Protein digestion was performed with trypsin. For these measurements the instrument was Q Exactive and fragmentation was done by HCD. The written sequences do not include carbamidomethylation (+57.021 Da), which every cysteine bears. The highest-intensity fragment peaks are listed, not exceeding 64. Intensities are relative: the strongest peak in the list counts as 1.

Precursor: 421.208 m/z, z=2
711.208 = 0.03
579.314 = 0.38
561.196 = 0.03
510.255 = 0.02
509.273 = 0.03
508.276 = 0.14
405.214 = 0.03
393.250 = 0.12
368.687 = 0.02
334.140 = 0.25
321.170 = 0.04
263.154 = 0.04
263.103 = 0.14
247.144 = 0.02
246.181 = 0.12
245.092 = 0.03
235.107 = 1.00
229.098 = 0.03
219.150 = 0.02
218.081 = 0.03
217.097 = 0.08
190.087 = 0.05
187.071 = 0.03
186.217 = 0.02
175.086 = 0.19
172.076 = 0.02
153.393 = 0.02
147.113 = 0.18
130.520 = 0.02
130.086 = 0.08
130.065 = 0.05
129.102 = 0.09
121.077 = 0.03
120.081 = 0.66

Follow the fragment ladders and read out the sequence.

Given a precursor m/z of 421.208 and a charge of 2+, the neutral mass equals 840.401 Da.

We read the y series from the C-terminus, starting from water plus a proton (19.018):
y1 147.113: +128.095 = K
y2 246.181: +99.068 = V
y3 393.250: +147.069 = F
y4 508.276: +115.026 = D
y5 579.314: +71.038 = A
MH+ exceeds the last y ion by 262.09, corresponding to a gap (could be D + F, or M + M, in either order)

The b series is read from the N-terminus and starts from a proton (1.007):
b2 263.103: +262.096 = a gap (could be D + F, or M + M, in either order)
b3 334.140: +71.037 = A

So far the sequence reads <262.096>ADFVK, with masses in place of the unread parts.

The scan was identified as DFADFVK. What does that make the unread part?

DF weighs 262.095, for the gap of 262.096.
Total: 840.402 Da calculated, 840.401 Da from the precursor.

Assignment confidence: 0.99
Fragment annotation: 120.08 immonium F | 129.10 y1-18 | 130.09 y1-17 | 147.11 y1 | 187.07 int AD | 219.15 int FV-28 | 235.11 a2 | 245.09 b2-18 | 246.18 y2 | 247.14 int FV | 263.10 b2 | 334.14 b3 | 393.25 y3 | 508.28 y4 | 579.31 y5